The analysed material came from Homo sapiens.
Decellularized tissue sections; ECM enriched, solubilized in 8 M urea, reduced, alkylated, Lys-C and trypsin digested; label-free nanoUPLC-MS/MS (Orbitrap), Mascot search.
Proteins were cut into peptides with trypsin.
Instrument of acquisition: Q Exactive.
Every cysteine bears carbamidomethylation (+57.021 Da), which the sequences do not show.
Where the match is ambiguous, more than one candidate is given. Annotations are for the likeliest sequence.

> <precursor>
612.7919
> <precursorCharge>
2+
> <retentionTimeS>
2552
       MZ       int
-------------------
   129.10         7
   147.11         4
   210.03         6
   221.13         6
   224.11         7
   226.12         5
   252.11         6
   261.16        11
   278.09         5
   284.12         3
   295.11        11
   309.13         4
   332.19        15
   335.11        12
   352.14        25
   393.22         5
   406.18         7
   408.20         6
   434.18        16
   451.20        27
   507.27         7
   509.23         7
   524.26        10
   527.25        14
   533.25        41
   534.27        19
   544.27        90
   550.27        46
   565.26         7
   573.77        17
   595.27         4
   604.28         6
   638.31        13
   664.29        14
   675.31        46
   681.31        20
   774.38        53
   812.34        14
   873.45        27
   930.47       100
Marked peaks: y1-H2O at 129.10, y1 at 147.11, y2 at 261.16, b2-NH3 at 278.09, int PDA at 284.12, b2 at 295.11, y3 at 332.19, b3-NH3 at 335.11, b3 at 352.14, int HGVV at 393.22, b4-NH3 at 434.18, b4 at 451.20, y5-NH3 at 527.25, b5-NH3 at 533.25, y10²⁺ at 534.27, y5 at 544.27, b5 at 550.27, precursor-NH3²⁺ at 604.28, b6-NH3 at 664.29, y6 at 675.31, b6 at 681.31, y7 at 774.38, y8 at 873.45, y9 at 930.47
Proposed sequence: [+43.0058]-NHGVVMPDANK
Confidence in the match: high
Runners-up: none close
Modifications: carbamylation on the N-terminus
Formula: C50H81N17O17S
Measured neutral mass: 1223.569 Da